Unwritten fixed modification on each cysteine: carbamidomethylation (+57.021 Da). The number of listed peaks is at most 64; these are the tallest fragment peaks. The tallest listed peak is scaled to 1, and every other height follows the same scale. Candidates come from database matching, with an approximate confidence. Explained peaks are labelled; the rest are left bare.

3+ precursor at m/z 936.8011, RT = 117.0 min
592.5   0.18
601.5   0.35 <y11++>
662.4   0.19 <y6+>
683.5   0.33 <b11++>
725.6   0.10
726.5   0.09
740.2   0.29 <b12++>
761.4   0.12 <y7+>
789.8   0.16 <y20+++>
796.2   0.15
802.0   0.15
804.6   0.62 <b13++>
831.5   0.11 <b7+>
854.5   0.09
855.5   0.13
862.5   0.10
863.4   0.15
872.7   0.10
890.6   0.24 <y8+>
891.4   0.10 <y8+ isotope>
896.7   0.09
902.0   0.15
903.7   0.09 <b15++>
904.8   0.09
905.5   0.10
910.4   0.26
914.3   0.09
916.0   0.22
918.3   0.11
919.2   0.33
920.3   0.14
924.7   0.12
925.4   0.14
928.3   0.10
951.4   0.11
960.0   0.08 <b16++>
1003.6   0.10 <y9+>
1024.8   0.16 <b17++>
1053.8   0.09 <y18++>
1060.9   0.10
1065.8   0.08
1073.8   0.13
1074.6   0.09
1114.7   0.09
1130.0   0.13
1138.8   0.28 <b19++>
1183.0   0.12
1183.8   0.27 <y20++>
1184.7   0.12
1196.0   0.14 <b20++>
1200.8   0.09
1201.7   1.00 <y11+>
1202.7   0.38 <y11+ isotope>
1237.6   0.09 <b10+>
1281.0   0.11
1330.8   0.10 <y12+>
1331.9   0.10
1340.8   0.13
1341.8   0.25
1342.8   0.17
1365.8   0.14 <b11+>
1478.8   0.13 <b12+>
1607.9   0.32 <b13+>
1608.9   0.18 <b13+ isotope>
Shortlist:
* VIDDIFKNYEQIEPTIEVENGNTK, 0.99
Molecular formula: C124H194N30O44
Monoisotopic mass: 2807.3865 Da
Matched intensity: 55%
Bonds covered: 13 of 23
Taxon: Staphylococcus aureus

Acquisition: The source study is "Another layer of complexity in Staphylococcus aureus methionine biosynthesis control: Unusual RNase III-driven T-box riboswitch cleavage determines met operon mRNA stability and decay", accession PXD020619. Biological source: Staphylococcus aureus subsp. aureus str. Newman. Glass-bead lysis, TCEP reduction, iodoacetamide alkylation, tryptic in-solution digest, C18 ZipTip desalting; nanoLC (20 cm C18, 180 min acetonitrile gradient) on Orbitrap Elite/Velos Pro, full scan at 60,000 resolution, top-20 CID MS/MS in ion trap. Conditions of this sample: strain: Newman; material: cells; medium: chemically defined medium without methionine; treatment: methionine addition after methionine deprivation; dose: 10 mM methionine; time: 60 min after methionine addition; method: Orbitrap Elite, label-free. Proteolysis: trypsin. How were the ions fragmented? By CID. Fragment masses are of low resolution, good to about 0.5 m/z.